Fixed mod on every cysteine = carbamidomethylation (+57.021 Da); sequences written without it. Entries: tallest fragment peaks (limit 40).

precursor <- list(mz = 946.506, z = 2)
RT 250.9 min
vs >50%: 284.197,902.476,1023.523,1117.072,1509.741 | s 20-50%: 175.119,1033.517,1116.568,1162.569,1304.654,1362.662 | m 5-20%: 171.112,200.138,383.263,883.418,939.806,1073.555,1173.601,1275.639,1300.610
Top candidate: AVLVFSLEMPGESLIMR
Estimated probability: 0.99
Mods: none
Elemental formula: C85H142N20O24S2
Theoretical neutral mass: 1890.9947 Da
Bonds covered: 9 of 16
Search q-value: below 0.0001
Measured neutral mass: 1890.997 Da
Order not shown by the fragments: A1-V2, P10-M16
Marked peaks:
y1: 175.119
y8: 902.476
y9: 1033.517
y10: 1162.569
y11: 1275.639
y12: 1362.662
y13: 1509.741
b2: 171.112
b3: 284.197
b4: 383.263

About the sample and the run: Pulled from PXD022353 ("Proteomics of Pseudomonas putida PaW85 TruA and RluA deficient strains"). Source species: Pseudomonas putida KT2440. Recorded for this sample: strain: PaW85 (KT2440 isogenic); material: whole cells; genotype: truA deletion; medium: M9 glucose + casamino acids; time: mid-log phase. Proteolysis was carried out with trypsin. Acquired on LTQ Orbitrap XL.